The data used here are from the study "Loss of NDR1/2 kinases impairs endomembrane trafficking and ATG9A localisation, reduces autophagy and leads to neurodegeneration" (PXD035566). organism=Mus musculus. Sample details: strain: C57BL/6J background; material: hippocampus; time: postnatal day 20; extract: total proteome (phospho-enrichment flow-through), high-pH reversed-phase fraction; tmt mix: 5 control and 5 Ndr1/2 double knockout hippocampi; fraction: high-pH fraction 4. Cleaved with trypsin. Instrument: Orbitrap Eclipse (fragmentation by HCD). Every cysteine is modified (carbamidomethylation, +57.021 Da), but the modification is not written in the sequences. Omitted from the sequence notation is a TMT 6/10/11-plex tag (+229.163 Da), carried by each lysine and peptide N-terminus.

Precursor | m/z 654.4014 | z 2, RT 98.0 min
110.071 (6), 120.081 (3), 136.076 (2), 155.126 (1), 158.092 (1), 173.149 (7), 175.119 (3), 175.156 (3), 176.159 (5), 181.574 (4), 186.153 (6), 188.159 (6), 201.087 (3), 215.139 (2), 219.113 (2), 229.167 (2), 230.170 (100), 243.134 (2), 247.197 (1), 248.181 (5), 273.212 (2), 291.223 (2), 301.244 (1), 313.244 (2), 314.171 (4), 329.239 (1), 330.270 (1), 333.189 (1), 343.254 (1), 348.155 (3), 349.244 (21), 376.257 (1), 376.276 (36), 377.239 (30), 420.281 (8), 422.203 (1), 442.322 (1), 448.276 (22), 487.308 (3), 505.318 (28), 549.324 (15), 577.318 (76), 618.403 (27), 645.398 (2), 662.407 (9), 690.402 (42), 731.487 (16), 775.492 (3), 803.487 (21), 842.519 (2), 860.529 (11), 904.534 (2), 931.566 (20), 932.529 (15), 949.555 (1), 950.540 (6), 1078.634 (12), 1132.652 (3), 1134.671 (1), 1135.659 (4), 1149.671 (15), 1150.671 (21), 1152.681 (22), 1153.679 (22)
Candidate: FAEIIEK
Certainty: confident
Also possible: n/a
PTMs: only the fixed ones | Monoisotopic mass: 1306.7902 Da | Mass error: -1.5 ppm | Share of listed intensity explained: 74% | Bond coverage: 6 of 6 | Protein: Cytosol aminopeptidase (Lap3, Q9CPY7) | Position in protein: 215-221 | Protein's organism: Mus musculus
Fragment annotation:
* 120.081 = immonium F
* 201.087 = int(AE)
* 215.139 = int(EI-CO)
* 230.170 = tag ion
* 243.134 = int(EI)
* 314.171 = int(AEI)
* 349.244 = a1+
* 376.276 = y1+
* 377.239 = b1+
* 420.281 = a2+
* 448.276 = b2+
* 487.308 = y2-H2O+
* 505.318 = y2+
* 549.324 = a3+
* 577.318 = b3+
* 618.403 = y3+
* 645.398 = prec-H2O++
* 662.407 = a4+
* 690.402 = b4+
* 731.487 = y4+
* 775.492 = a5+
* 803.487 = b5+
* 842.519 = y5-H2O+
* 860.529 = y5+
* 904.534 = a6+
* 931.566 = y6+
* 932.529 = b6+